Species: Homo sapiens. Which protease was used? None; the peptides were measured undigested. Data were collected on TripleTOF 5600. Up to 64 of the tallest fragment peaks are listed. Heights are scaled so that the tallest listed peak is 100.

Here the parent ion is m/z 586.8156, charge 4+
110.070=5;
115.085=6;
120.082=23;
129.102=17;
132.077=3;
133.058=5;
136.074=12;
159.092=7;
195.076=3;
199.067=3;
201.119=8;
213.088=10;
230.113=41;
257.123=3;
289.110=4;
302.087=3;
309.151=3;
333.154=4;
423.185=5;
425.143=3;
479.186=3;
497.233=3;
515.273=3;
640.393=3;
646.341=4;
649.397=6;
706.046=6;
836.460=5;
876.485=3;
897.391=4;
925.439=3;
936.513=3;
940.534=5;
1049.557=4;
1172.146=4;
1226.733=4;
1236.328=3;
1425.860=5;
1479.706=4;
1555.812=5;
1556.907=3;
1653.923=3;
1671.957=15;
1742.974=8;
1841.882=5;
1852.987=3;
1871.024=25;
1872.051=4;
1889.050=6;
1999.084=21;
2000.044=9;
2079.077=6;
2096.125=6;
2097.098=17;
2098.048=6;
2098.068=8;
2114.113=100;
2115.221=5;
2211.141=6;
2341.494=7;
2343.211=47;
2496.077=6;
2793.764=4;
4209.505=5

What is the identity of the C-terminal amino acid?
N, asparagine.

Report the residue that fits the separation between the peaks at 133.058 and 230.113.
The two peaks differ by 97.055; this matches proline (P), residue mass 97.053.

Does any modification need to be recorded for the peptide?
No.

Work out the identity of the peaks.
y1 133.058
y2 230.113
y18^3 706.046
b10 1226.733
b11^2 649.397
b12 1425.860
b13 1556.907
b14 1671.957
b14^2 836.460
b15 1742.974
b16 1872.051
b16^2 936.513
b17 2000.044
y2-NH3 213.088
b11-H2O^2 640.393
b14-H2O 1653.923
b18-H2O 2097.098
b18-NH3 2098.068
b18-NH3^2 1049.557
a2 201.119

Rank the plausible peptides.
EVSRLRMLLKAKMDAEQDPN
Estimated confidence: 0.99
Other contenders: none close

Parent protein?
Nucleobindin-1 (NUCB1, Q02818), residues 107 to 126.

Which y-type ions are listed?
y1, y2 and y18.

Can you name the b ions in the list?
b10, b11, b12, b13, b14, b15, b16 and b17.